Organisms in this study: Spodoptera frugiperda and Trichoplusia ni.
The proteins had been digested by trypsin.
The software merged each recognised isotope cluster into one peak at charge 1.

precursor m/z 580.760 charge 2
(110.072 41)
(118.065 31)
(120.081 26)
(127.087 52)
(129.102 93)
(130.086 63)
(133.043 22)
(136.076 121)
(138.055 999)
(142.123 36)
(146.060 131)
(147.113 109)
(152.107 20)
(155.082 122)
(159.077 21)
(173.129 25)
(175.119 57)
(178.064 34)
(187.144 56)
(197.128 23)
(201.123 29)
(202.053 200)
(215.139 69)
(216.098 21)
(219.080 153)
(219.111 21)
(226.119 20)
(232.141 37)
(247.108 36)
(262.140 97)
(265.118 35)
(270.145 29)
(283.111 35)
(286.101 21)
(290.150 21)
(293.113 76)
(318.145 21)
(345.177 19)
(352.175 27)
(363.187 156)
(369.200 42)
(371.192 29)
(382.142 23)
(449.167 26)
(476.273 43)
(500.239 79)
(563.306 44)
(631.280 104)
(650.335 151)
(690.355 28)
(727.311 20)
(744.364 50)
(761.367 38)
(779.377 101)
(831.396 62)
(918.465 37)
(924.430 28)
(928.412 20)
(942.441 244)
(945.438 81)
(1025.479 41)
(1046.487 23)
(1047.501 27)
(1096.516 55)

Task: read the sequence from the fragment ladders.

A precursor at m/z 580.760 with charge 2+ means a neutral mass of 1159.505 Da.

Take water plus a proton (19.018) as the start and read the y series from the C-terminus:
y1 147.113: +128.095 = K
y2 262.140: +115.027 = D
y3 363.187: +101.047 = T
y4 476.273: +113.086 = L/I
y5 563.306: +87.033 = S
y6 650.335: +87.029 = S
y7 779.377: +129.042 = E
y8 942.441: +163.064 = Y
Subtracting the last y ion from MH+: 218.07 = maybe A + M(+15.99), or M + S; order not shown

b series | from N-terminus | start H+ (1.007):
b2 219.080: +218.073 = maybe A + M(+15.99), or M + S; order not shown
b3 382.142: +163.062 = Y

So far the sequence reads <gap 218.073>YESSLTDK, with masses in place of the unread parts. Read L as L or I.

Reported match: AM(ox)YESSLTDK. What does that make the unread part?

218.073 Da is AM(ox), whose residues add up to 218.073.
Calculated mass 1159.507 Da; observed 1159.505 Da.

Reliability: near certain, 99%
Ion assignments:
y1-H2O: 129.102
y1-NH3: 130.086
Imm-Y: 136.076
y1: 147.113
b2-CH4SO: 155.082
b2: 219.080
y2: 262.140
b3-CH4SO: 318.145
y3-H2O: 345.177
y3: 363.187
b3: 382.142
y4: 476.273
y5: 563.306
y6: 650.335
y7-H2O: 761.367
y7: 779.377
y8-H2O: 924.430
y8: 942.441
y9-CH4SO: 1025.479